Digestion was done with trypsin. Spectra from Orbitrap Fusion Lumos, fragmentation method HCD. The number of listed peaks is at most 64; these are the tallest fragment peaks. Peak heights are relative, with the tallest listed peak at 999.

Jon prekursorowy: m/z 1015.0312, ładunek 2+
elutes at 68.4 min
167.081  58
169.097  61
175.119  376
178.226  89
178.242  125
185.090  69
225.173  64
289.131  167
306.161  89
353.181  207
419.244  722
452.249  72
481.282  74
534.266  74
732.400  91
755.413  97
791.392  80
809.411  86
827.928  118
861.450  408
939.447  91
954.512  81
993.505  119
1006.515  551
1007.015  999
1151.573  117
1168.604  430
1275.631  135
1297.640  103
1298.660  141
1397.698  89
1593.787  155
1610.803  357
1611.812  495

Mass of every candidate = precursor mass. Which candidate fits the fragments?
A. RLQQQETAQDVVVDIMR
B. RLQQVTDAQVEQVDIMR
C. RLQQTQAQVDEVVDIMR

Option C. Count of matched b and y ions: 7 for A, 5 for B and 11 for C.

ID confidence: very strong
Assignments:
- 175.119: y1+
- 289.131: y2-NH3+
- 306.161: y2+
- 419.244: y3+
- 534.266: y4+
- 732.400: y6+
- 755.413: b6+
- 809.411: b7-NH3+
- 861.450: y7+
- 954.512: b8+
- 1006.515: parent-NH3++
- 1007.015: parent-NH3++ iso1
- 1151.573: b10-NH3+
- 1168.604: b10+
- 1297.640: b11+
- 1593.787: b14-NH3+
- 1610.803: b14+
- 1611.812: b14+ iso1